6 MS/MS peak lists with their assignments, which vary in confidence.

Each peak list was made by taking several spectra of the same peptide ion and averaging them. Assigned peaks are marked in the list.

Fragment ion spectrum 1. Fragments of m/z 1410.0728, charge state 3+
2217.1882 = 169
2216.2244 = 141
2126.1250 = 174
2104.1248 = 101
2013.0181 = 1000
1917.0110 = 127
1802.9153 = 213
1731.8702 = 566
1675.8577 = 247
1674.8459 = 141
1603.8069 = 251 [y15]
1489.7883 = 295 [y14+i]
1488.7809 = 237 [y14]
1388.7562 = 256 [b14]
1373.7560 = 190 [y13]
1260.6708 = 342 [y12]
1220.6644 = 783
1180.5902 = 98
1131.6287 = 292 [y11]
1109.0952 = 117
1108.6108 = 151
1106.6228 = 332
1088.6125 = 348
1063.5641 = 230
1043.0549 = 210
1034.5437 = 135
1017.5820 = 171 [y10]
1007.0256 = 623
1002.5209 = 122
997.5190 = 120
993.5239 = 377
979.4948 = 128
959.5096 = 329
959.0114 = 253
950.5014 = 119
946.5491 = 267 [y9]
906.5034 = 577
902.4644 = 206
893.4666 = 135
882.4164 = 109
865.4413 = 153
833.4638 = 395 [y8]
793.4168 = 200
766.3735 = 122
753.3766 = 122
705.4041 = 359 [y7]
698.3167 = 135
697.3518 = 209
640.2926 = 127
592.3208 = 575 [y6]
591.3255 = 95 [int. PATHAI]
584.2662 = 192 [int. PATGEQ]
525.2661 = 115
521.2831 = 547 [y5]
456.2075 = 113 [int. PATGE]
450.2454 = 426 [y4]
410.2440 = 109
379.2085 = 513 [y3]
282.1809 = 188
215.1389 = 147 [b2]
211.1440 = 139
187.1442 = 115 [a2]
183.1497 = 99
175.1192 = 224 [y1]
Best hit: ITPATHAISINPATGEQLSVLPWAGVDDIENALQLAAAGFR
Estimated confidence: 0.90

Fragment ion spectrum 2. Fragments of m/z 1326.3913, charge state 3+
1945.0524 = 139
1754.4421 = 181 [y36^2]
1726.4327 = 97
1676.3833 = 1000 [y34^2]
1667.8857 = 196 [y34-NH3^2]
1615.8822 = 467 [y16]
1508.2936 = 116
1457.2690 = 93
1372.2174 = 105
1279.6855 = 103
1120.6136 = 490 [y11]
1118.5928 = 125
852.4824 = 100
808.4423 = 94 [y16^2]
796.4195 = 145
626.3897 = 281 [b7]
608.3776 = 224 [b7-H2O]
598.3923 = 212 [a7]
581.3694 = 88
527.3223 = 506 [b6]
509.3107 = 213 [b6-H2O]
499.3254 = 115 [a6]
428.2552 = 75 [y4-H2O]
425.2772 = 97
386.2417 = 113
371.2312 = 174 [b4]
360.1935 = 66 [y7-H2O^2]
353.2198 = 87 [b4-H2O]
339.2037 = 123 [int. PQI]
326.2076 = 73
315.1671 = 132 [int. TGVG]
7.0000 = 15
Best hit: IVTGVGVPQITAVADAVEALEGTGIPVIADGGIRFSGDIAK
Estimated confidence: 0.60

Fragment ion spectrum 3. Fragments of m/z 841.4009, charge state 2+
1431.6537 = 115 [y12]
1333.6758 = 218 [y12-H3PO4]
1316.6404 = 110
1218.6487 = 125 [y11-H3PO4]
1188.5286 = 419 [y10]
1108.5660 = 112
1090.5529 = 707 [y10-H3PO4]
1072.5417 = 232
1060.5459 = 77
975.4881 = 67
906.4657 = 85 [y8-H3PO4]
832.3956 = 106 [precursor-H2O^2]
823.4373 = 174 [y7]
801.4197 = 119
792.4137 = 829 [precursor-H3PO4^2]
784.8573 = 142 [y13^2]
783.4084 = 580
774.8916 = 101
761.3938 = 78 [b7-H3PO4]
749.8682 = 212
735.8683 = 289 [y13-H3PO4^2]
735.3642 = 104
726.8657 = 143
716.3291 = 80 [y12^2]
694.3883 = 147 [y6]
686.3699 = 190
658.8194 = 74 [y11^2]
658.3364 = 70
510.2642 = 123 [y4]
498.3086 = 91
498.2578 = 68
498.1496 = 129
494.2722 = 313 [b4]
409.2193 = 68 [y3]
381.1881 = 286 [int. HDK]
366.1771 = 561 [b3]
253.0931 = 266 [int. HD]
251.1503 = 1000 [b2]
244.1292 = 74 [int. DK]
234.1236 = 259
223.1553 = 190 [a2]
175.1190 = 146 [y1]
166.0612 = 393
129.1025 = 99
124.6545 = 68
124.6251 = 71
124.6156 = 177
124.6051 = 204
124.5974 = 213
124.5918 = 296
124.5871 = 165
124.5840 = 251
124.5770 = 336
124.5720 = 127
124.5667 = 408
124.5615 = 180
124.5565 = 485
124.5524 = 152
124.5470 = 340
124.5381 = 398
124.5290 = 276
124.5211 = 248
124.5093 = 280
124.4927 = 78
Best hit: IHDKPST(+79.97)EAITSFR
Estimated confidence: 0.90
Not ruled out: IHDKPS(+79.97)TEAITSFR [0.10]
Localization is not certain.

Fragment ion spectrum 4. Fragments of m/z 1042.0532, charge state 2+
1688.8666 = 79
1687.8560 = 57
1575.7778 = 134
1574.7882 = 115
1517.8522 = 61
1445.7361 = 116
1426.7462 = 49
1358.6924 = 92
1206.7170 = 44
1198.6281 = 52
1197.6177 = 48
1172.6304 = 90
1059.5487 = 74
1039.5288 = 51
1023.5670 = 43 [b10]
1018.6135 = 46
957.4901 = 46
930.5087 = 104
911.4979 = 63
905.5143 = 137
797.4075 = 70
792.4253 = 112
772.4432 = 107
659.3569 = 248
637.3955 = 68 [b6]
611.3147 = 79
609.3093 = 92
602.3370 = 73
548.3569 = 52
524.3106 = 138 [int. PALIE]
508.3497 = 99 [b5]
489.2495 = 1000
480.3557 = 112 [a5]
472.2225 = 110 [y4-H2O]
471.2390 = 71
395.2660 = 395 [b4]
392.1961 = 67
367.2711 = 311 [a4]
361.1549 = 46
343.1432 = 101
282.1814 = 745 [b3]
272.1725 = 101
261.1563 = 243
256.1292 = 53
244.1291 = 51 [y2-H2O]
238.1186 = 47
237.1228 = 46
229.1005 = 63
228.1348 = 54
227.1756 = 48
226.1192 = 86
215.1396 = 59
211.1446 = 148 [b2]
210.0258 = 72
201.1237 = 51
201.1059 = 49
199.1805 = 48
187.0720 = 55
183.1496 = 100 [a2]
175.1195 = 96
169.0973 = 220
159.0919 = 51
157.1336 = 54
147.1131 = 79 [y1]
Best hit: IPALIESGELESAIGLPMN(+0.98)K
Estimated confidence: 0.90

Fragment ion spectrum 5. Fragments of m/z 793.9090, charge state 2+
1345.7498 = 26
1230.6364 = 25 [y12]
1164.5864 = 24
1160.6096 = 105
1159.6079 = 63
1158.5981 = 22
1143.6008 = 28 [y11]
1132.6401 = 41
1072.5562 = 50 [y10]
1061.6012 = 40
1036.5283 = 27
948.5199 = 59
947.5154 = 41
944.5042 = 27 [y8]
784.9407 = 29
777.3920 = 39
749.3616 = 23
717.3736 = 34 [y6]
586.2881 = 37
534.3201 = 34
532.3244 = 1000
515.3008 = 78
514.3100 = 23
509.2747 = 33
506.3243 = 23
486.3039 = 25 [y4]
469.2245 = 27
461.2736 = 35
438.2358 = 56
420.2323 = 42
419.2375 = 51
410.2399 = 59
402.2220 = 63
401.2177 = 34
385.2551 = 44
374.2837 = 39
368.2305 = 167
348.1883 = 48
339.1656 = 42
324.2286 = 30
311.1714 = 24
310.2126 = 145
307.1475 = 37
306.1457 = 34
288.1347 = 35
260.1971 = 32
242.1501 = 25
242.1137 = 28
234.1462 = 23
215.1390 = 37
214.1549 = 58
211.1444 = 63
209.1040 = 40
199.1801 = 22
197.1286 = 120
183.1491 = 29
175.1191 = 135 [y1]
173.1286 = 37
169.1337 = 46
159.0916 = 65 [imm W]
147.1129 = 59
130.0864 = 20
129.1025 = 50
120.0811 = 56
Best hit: IGWSAGANLAC(+57.02)PTIR
Estimated confidence: 0.90

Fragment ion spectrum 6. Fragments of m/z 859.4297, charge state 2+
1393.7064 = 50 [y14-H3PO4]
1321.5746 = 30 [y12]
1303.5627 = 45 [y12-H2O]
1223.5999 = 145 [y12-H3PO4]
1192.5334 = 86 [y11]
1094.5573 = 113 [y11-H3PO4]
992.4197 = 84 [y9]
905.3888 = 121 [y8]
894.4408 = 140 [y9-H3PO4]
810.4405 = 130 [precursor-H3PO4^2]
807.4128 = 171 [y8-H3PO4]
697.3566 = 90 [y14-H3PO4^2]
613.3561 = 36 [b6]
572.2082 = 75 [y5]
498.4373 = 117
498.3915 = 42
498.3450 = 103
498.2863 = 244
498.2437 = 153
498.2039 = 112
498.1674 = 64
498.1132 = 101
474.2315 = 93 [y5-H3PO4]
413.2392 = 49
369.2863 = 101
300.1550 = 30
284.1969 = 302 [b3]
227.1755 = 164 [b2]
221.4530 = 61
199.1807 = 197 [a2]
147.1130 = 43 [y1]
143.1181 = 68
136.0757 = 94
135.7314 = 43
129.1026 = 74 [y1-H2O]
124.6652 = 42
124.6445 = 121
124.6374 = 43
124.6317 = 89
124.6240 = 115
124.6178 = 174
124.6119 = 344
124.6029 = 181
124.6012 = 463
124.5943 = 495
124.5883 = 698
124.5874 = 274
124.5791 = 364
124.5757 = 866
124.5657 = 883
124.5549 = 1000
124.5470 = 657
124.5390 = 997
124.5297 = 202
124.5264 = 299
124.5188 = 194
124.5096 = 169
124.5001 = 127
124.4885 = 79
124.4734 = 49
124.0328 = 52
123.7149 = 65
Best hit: ILGIESLSPHVS(+79.97)GNSK
Estimated confidence: 0.50
Not ruled out: ILGIESLSPHVSGNS(+79.97)K [0.50]
Localization is not certain.

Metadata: Species: Escherichia coli. Acquired with HCD fragmentation.